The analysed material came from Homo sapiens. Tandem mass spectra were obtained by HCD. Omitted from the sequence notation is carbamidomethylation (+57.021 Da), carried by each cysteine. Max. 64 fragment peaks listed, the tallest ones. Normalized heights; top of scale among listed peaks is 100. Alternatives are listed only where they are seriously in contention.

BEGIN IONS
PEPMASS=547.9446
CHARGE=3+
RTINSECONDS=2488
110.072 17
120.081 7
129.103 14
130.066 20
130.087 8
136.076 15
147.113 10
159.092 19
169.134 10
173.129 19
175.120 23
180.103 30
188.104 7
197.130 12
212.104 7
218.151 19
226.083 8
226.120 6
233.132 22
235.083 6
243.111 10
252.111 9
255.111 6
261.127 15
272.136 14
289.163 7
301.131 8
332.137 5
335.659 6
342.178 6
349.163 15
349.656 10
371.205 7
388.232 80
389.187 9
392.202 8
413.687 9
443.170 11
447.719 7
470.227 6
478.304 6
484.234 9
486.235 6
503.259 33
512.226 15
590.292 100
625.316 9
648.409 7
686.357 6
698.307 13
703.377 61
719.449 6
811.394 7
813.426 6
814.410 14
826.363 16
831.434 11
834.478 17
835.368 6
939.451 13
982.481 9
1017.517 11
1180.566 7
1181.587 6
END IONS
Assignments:
175.120  y1
289.163  y2
388.232  y3
503.259  y4
590.292  y5
703.377  y6
831.434  y7
1017.517  y8
625.316  b5
811.394  b6
939.451  b7
470.227  b7^2
272.136  y2-17
371.205  y3-17
486.235  y4-17
813.426  y7-18
814.410  y7-17
212.104  internal PN
252.111  internal NH
301.131  internal HY
349.163  internal PNH
512.226  internal PNHY
698.307  internal PNHYW
826.363  internal PNHYWQ
110.072  immonium H
136.076  immonium Y
159.092  immonium W
Likeliest peptide: LPNHYWQLSDVNR [99%]
Modifications: none
Calculated monoisotopic mass: 1640.8059 Da
Explained intensity: 59%
From protein: Phosphatidylinositol-3-phosphate phosphatase MTMR7 (MTMR7, Q9Y216)
Position in protein: 141-153
Species: Homo sapiens
Neutral mass: 1640.812 Da